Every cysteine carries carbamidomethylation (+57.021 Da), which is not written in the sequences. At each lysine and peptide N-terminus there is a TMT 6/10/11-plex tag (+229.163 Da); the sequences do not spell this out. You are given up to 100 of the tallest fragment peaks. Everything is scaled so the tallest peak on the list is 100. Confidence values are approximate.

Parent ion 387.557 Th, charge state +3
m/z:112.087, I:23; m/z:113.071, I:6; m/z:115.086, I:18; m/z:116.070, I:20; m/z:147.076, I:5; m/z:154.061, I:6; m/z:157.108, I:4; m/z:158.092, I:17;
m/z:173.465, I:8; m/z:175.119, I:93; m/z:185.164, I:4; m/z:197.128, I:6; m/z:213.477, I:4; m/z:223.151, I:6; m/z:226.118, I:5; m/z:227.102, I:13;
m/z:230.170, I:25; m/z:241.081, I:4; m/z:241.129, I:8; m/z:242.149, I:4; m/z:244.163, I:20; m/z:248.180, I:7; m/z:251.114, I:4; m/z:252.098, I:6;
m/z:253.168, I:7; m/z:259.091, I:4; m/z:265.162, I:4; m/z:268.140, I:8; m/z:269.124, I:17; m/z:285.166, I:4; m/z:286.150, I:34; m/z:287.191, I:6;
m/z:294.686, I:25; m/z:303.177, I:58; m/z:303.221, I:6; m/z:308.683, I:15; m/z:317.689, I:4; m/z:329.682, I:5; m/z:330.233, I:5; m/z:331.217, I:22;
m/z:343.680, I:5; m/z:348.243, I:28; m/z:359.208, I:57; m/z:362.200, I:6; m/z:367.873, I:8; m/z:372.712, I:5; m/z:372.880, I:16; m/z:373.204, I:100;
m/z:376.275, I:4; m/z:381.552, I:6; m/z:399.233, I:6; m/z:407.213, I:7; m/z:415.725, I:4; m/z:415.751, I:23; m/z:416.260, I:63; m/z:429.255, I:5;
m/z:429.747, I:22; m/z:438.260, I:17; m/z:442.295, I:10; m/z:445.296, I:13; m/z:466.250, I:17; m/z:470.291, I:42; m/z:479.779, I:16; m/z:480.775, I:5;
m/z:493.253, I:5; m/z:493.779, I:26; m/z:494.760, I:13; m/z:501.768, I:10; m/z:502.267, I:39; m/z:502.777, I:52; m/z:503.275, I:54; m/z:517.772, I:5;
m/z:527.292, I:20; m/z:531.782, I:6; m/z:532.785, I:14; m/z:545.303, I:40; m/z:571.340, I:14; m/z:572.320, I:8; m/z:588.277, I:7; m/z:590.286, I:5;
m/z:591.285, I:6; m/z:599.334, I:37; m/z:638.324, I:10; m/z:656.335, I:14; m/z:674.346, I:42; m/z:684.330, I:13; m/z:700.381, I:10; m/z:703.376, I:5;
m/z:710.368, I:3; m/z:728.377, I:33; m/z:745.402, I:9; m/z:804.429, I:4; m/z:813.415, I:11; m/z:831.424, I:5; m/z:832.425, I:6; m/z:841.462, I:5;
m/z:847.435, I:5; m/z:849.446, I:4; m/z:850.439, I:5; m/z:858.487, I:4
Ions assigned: y(1) +R = 175.119 | y(2) +Q = 303.177 | y(3) +I = 416.260 | y(4) +E = 545.303 | y(5) +E = 674.346 | y(6) 2+ +R = 415.725 | b(1) +T = 331.217 | b(2) 2+ +R = 244.163 | b(3) 2+ +E = 308.683 | b(4) +E = 745.402 | b(4) 2+ = 373.204 | b(5) +I = 858.487 | b(5) 2+ = 429.747 | b(6) 2+ +Q = 493.779 | y(1)-H2O = 157.108 | y(1)-NH3 = 158.092 | y(2)-H2O = 285.166 | y(2)-NH3 = 286.150 | y(3)-NH3 = 399.233 | y(4)-H2O = 527.292 | y(5)-H2O = 656.335 | y(6)-NH3 = 813.415 | y(6)-NH3 2+ = 407.213 | b(2)-NH3 = 470.291 | b(3)-NH3 = 599.334 | b(4)-NH3 = 728.377 | b(5)-NH3 = 841.462 | a(1) = 303.221 | prec-H2O 3+ = 381.552 | int(EE-H2O) = 241.081 | int(IQ) = 242.149 | int(EE) = 259.091 | imm. R-NH3 = 112.087 | whole tag = 230.170
Hits:
#1 TREEIQR (0.99)
Modified residues: only the fixed ones
Elemental formula: C45[13C]4H86N15[15N]O16
Measured neutral mass: 1159.649 Da

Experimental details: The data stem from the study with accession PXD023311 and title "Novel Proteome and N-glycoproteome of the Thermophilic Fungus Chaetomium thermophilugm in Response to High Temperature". The sample was sourced from Thermochaetoides thermophila. Conditions of this sample: strain: CGMCC 3.17990; material: mycelium; medium: CCM medium; time: 3 days growth; temperature: 30, 50 and 55 °C mixed in one TMT set; fraction: 5. Digestion: trypsin. Tandem mass spectra were obtained on Q Exactive Plus by means of HCD fragmentation.